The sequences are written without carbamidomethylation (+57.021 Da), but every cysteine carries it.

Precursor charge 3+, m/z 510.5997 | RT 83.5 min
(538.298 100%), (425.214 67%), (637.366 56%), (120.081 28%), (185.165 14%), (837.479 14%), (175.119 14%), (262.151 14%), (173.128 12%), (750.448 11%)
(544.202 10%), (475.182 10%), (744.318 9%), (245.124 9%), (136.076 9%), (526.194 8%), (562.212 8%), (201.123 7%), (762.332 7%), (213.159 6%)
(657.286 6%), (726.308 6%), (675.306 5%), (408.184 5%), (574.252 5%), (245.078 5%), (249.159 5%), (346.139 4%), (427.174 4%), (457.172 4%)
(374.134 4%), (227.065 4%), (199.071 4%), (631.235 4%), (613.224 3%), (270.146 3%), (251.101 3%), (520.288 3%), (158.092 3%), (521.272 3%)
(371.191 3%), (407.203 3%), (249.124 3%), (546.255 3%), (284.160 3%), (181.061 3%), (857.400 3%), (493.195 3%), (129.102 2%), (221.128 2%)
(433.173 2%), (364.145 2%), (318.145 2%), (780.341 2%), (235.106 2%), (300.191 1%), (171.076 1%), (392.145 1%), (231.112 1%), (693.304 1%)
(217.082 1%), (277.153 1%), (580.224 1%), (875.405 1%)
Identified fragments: [(175.119, "y1"), (262.151, "y2"), (425.214, "y3"), (538.298, "y4"), (637.366, "y5"), (750.448, "y6"), (837.479, "y7"), (245.078, "b2"), (392.145, "b3"), (493.195, "b4"), (580.224, "b5"), (693.304, "b6"), (780.341, "b7"), (158.092, "y1-NH3"), (245.124, "y2-NH3"), (407.203, "y3-H2O"), (408.184, "y3-NH3"), (520.288, "y4-H2O"), (521.272, "y4-NH3"), (227.065, "b2-H2O"), (374.134, "b3-H2O"), (475.182, "b4-H2O"), (562.212, "b5-H2O"), (762.332, "b7-H2O"), (217.082, "a2"), (173.128, "int. SL-CO"), (185.165, "int. LV-CO"), (201.123, "int. SL"), (213.159, "int. LV"), (221.128, "int. FT-CO"), (231.112, "int. FT-H2O"), (249.124, "int. FT"), (249.159, "int. LY-CO"), (251.101, "int. YS"), (277.153, "int. LY"), (300.191, "int. SLV"), (120.081, "imm(F)"), (136.076, "imm(Y)")]
Candidate sequences:
1. EDFTSLSLVLYSR | 99%
PTMs: none
Chemical formula: C69H108N16O23
Error: -0.0 ppm
Matched intensity: 81%
Cleavages seen: 11 of 12
From protein: Vitamin D-binding protein (GC, P02774)
Protein's organism: Homo sapiens
Precursor neutral mass: 1528.777 Da
Stretches of unproven order: E1-D2

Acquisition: The analysed material came from Homo sapiens. Digestion protease: trypsin. What were the spectra measured on? Q Exactive HF.